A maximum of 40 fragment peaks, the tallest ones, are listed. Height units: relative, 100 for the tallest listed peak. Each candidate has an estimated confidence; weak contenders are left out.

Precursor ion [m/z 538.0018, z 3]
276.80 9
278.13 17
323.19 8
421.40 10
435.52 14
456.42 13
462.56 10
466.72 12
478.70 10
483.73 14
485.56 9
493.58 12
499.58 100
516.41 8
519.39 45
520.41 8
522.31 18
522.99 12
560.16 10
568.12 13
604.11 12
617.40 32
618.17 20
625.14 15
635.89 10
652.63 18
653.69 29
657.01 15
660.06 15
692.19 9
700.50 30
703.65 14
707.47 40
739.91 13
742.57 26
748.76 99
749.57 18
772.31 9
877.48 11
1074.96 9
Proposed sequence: VVTDLDVAGKKVLVR - probable, 90%
Mods: none; Molecular formula: C72H130N20O21; Monoisotopic mass: 1610.9719 Da; Precursor mass error: +7.2 ppm; Explained intensity: 24%; Bond coverage: 5 of 14; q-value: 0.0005; Source protein: Phosphoglycerate kinase (pgk, A0A2T5IN96); Organism: Trichococcus patagoniensis; Measured neutral mass: 1610.984 Da
Matched peaks: 485.56 (y9(2+)); 499.58 (b10(2+)); 657.01 (y12(2+)); 707.47 (y13(2+)); 742.57 (y6)

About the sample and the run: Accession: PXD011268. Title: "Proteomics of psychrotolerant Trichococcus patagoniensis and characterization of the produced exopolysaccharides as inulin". Species: Trichococcus patagoniensis. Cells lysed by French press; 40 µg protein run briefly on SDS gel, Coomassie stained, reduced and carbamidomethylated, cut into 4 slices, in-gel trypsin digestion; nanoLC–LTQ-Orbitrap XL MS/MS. Proteolytic enzyme: trypsin. The method of fragmentation was CID. Fragment masses are of low resolution, good to about 0.5 m/z.